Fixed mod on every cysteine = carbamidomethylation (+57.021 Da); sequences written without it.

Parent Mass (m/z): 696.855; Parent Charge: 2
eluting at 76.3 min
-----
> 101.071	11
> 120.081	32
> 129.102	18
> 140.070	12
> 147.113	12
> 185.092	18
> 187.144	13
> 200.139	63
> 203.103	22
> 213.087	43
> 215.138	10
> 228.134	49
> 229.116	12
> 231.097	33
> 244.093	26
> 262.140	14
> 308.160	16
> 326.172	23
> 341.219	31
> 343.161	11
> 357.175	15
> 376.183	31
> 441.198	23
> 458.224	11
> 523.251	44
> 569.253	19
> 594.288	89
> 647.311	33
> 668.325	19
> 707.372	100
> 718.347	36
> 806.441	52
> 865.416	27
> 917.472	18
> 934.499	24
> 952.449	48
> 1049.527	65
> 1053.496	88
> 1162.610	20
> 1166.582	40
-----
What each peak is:
- 147.11: y1
- 262.14: y2
- 376.18: y3
- 523.25: y4
- 594.29: y5
- 707.37: y6
- 806.44: y7
- 934.50: y8
- 1049.53: y9
- 1162.61: y10
- 231.10: b2
- 129.10: y1-H2O
- 917.47: y8-NH3
- 213.09: b2-H2O
- 326.17: b3-H2O
- 441.20: b4-H2O
- 569.25: b5-H2O
- 668.33: b6-H2O
- 203.10: a2
- 187.14: internal TI-CO
- 200.14: internal QV-CO
- 215.14: internal TI
- 228.13: internal QV
- 229.12: internal ID
- 244.09: internal DQ
- 341.22: internal QVI
- 343.16: internal DQV
- 357.18: internal IDQ
- 458.22: internal TIDQ
- 101.07: imm(Q)
- 120.08: imm(F)
Interpretation: ETIDQVIAFNDK
ID confidence: 0.99
Formula: C61H97N15O22
Calculated monoisotopic mass: 1391.6933 Da
Explained intensity: 75%
Cleavages seen: 10 of 11
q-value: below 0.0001
Order taken from the database: E1-T2

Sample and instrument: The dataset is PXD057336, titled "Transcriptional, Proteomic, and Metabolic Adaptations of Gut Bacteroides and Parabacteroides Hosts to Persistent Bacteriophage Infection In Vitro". The sample was digested using trypsin. Measured on Orbitrap Exploris 480 (HCD).